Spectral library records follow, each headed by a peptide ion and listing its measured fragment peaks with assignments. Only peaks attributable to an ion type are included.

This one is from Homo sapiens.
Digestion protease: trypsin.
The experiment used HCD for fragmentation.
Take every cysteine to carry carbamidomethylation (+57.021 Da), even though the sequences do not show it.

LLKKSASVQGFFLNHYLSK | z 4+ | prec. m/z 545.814
> 110.072 <20> = H immonium
> 120.082 <96> = F immonium
> 129.103 <83> = y1-H2O
> 130.087 <17> = y1-NH3
> 136.076 <13> = Y immonium
> 147.113 <31> = y1
> 177.103 <19> = int(GF-CO)
> 199.181 <100> = a2
> 205.098 <11> = int(GF)
> 216.136 <15> = y2-H2O
> 227.176 <23> = b2
> 234.146 <49> = y2
> 252.110 <11> = int(NH)
> 324.181 <12> = y5++
> 333.157 <10> = int(QGF)
> 347.231 <20> = y3
> 352.167 <14> = int(GFF)
> 381.203 <11> = y6++
> 415.172 <12> = int(NHY)
> 437.747 <15> = y7++
> 506.813 <9> = b10++
> 510.296 <42> = y4
> 511.283 <42> = y8++
> 528.258 <11> = int(LNHY)
> 541.557 <10> = precursor-NH3++++
> 541.808 <22> = precursor-NH3++++ iso1
> 584.812 <17> = y9++
> 604.808 <11> = y10-NH3++
> 613.325 <60> = y10++
> 647.351 <30> = y5
> 652.026 <15> = y17+++
> 668.346 <30> = y11-H2O++
> 668.844 <70> = y11-NH3++
> 677.356 <12> = y11++
> 677.855 <17> = y11++ iso1
> 689.721 <10> = y18+++
> 728.478 <14> = b7
> 761.397 <56> = y6
> 827.540 <12> = b8
> 849.438 <9> = y15++
> 849.944 <11> = y15++ iso1
> 874.482 <47> = y7
> 913.491 <12> = y16++
> 1021.553 <27> = y8
> 1225.635 <13> = y10
Reliability: 0.99

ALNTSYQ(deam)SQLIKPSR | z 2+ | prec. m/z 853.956
> 136.076 <3> = Y immonium
> 157.134 <14> = a2
> 175.118 <7> = y1
> 185.129 <8> = b2
> 198.087 <4> = int(NT-H2O)
> 216.097 <17> = int(NT)
> 299.170 <7> = b3
> 359.204 <100> = y3
> 487.300 <71> = y4
> 600.383 <21> = y5
> 704.875 <15> = y12++
> 713.461 <9> = y6
> 761.895 <26> = y13++
> 841.528 <8> = y7
> 844.955 <16> = precursor-H2O++
> 845.449 <23> = precursor-NH3++
> 928.547 <39> = y8
> 1057.596 <27> = y9
> 1107.536 <8> = b10
> 1220.659 <43> = y10
> 1307.675 <29> = y11
> 1408.744 <17> = y12
> 1522.812 <6> = y13
Reliability: 0.99

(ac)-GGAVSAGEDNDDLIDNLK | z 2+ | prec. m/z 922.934
> 147.113 <5> = y1
> 157.061 <12> = b2
> 187.072 <3> = int(GE)
> 200.103 <21> = a3
> 228.098 <100> = b3
> 230.077 <5> = int(DN)
> 260.197 <5> = y2
> 299.172 <8> = a4
> 327.167 <31> = b4
> 374.241 <9> = y3
> 396.188 <20> = b5-H2O
> 414.202 <8> = b5
> 489.267 <27> = y4
> 602.350 <12> = y5
> 715.436 <10> = y6
> 830.464 <8> = y7
> 1174.553 <6> = y10
> 1360.621 <13> = y12
Reliability: 0.99

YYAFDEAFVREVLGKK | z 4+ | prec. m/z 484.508
> 102.055 <22> = E immonium
> 120.081 <100> = F immonium
> 129.102 <36> = y1-H2O
> 130.086 <6> = y1-NH3
> 136.075 <97> = Y immonium
> 147.113 <19> = y1
> 186.123 <12> = int(GK)
> 191.118 <21> = int(AF-CO)
> 207.112 <7> = int(YA-CO)
> 219.113 <6> = int(AF)
> 235.107 <7> = int(YA)
> 245.075 <5> = int(DE)
> 275.207 <4> = y2
> 299.138 <44> = a2
> 327.132 <19> = b2
> 332.228 <5> = y3
> 359.227 <4> = y9+++
> 398.168 <6> = b3
> 464.800 <12> = y8++
> 529.324 <4> = y9-H2O++
> 538.335 <53> = y9++
> 573.856 <31> = y10++
> 638.371 <13> = y11++
> 695.892 <29> = y12++
> 769.419 <5> = y13++
Reliability: 0.99